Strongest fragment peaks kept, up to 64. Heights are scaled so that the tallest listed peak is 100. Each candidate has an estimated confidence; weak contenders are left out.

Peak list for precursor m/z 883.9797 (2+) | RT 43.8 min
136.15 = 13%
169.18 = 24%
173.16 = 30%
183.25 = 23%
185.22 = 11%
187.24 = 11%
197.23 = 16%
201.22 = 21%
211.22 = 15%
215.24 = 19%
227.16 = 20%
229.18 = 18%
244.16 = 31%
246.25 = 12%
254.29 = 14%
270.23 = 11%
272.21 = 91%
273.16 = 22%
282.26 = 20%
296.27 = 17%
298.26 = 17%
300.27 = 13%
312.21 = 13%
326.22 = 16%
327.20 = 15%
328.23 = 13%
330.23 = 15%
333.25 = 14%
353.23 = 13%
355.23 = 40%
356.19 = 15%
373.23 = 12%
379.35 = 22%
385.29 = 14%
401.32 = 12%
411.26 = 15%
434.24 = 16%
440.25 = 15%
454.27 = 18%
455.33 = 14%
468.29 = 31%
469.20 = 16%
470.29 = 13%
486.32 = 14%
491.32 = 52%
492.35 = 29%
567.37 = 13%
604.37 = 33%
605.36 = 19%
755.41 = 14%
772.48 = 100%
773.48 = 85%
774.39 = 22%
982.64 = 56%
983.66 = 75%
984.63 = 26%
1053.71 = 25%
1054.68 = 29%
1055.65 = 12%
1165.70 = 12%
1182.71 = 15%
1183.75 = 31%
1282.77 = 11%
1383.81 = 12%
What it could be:
  DGVLTVEAPLPAIGTGEK (prob. 99%)
Bonds covered: 12 of 17; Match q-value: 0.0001; Source protein: Alpha-crystallin B chain isoform X1 (LOC408875, A0A7M7R4W5); Residues: 203-220; Measured neutral mass: 1765.945 Da
Assignments: b2 = 173.16, a3 = 244.16, b3 = 272.21, y3 = 333.25, b4 = 385.29, y4 = 434.24, b5-18 = 468.29, b5 = 486.32, y5 = 491.32, b6-18 = 567.37, y6 = 604.37, y8 = 772.48, y10 = 982.64, y11 = 1053.71, y12-17 = 1165.70, y12 = 1182.71

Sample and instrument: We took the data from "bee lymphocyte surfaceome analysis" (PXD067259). The origin of the sample is Apis mellifera. Sample details: material: hemocytes; extract: cell-surface tryptic shaving peptides. Proteolysis: trypsin. Acquisition: HCD on Orbitrap Exploris 240. The fragment scans are low resolution (about ±0.5 m/z).